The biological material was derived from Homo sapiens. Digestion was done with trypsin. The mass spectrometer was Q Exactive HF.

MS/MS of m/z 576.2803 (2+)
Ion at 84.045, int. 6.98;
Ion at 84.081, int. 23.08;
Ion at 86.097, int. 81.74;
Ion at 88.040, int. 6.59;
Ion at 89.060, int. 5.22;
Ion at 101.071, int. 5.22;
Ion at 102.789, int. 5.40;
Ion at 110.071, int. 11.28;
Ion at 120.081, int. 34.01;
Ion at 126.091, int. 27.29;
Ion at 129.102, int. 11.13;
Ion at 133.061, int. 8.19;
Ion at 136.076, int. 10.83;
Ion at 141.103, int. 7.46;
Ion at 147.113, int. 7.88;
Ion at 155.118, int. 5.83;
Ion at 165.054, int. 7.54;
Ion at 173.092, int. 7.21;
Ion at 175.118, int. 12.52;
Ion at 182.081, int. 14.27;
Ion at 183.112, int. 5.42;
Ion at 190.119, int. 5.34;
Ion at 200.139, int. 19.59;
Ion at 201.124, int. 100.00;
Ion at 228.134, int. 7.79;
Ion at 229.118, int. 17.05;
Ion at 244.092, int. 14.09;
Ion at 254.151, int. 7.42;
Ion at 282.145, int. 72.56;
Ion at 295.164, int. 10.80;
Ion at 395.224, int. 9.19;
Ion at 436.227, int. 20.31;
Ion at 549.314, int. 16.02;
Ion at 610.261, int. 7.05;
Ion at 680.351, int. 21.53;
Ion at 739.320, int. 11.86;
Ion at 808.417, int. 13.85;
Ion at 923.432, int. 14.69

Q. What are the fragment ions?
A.
  84.045 imm Q-17
  86.097 imm L/I
  88.040 a1
  101.071 imm Q
  120.081 imm F
  175.118 y1
  201.124 a2
  229.118 b2
  244.092 int. DQ
  436.227 y3
  549.314 y4
  680.351 y5
  808.417 y6
  923.432 y7

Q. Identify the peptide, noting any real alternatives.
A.
1. DIDQMIFNR | 0.99

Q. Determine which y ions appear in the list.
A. y1, y3, y4, y5, y6 and y7.

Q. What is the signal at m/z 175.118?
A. The annotation at m/z 175.118 is y1, which stands for the last residue (R), charge 1+.